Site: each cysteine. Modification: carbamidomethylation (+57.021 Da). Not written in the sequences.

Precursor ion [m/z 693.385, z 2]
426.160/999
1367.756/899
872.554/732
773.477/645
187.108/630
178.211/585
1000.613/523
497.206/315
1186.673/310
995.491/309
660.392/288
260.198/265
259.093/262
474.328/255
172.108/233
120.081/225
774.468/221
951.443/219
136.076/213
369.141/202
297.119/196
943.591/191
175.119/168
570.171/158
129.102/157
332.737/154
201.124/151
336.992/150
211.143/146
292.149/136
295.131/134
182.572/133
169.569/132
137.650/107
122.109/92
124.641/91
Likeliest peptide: QADAGAVLADTILK, probability 0.99
PTMs: none | Monoisotopic mass: 1384.7562 Da | Matched intensity: 53% | Bond coverage: 8 of 13 | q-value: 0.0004
Fragment matches:
426.160/999 (b(5)-NH3)
1367.756/899 (?)
872.554/732 (y(8))
773.477/645 (y(7))
187.108/630 (?)
178.211/585 (?)
1000.613/523 (y(10))
497.206/315 (b(6)-NH3)
1186.673/310 (y(12))
995.491/309 (b(11)-H2O)
660.392/288 (y(6))
260.198/265 (y(2))
259.093/262 (?)
474.328/255 (y(4))
172.108/233 (a(2))
120.081/225 (?)
774.468/221 (?)
951.443/219 (?)
136.076/213 (?)
369.141/202 (b(4)-NH3)
297.119/196 (b(3)-H2O)
943.591/191 (y(9))
175.119/168 (?)
570.171/158 (?)
129.102/157 (y(1)-H2O)
332.737/154 (?)
201.124/151 (?)
336.992/150 (?)
211.143/146 (?)
292.149/136 (?)
295.131/134 (?)
182.572/133 (?)
169.569/132 (?)
137.650/107 (?)
122.109/92 (?)
124.641/91 (?)

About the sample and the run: Species listed for the study: Spodoptera frugiperda and Trichoplusia ni. Experimental condition: strain: High Five; material: cells; extract: tryptic peptides, high pH reversed-phase prefractionated; method: MaxQuant Andromeda peak list, HCD FTMS. The digesting enzyme was trypsin. Multiply charged fragments may be listed at their singly charged m/z, since the data were charge-deconvoluted.